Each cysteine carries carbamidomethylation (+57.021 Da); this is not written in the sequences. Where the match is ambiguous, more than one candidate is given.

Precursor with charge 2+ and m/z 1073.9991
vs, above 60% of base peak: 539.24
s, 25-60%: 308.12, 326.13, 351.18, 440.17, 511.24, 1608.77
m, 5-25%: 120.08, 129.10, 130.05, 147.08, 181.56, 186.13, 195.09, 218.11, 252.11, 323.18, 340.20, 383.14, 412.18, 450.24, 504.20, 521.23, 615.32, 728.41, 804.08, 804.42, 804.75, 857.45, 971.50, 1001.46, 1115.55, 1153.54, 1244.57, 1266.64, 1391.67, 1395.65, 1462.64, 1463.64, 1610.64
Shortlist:
1) GMHGGVPGGKQFIENGSEFAQ, high, 90%
Formula: C93H139N27O30S; Precursor error: -3.0 ppm; Bonds covered: 8 of 20; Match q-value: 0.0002; Order not shown by the fragments: G1-H3, P7-F12, E14-F19
Peak labels:
| m/z | ion |
|---|---|
| 539.24 | b_6 |
| 511.24 | a_6 |
| 440.17 | b_5 |
| 326.13 | b_3 |
| 1608.77 | y_15 |
| 308.12 | b_3-H2O |
| 351.18 | internal HGGV |
| 340.20 | internal PGGK |
| 147.08 | y_1 |
| 252.11 | internal HGG |
| 120.08 | F immonium |
| 218.11 | y_2 |
| 521.23 | b_6-H2O |
| 195.09 | internal HG |
| 130.05 | y_1-NH3 |
| 615.32 | internal PGGKQF |
| 1266.64 | b_13 |
| 1153.54 | b_12 |
| 383.14 | b_4 |
| 186.13 | internal GK |

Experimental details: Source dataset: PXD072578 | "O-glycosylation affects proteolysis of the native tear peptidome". Sampled organism(s): Homo sapiens. Endogenous (native) tear fluid peptides were profiled to characterise circulating O-glycopeptides and how O-glycan proximity affects proteolytic cleavage. Tear fluid from two individual donors and one pooled sample was analysed label-free without enzymatic digestion. The sample: material: tear fluid; extract: endogenous peptides (10 kDa filtrate). Prep note: protease digestion skipped. Fragmentation: HCD; instrument: Orbitrap Eclipse.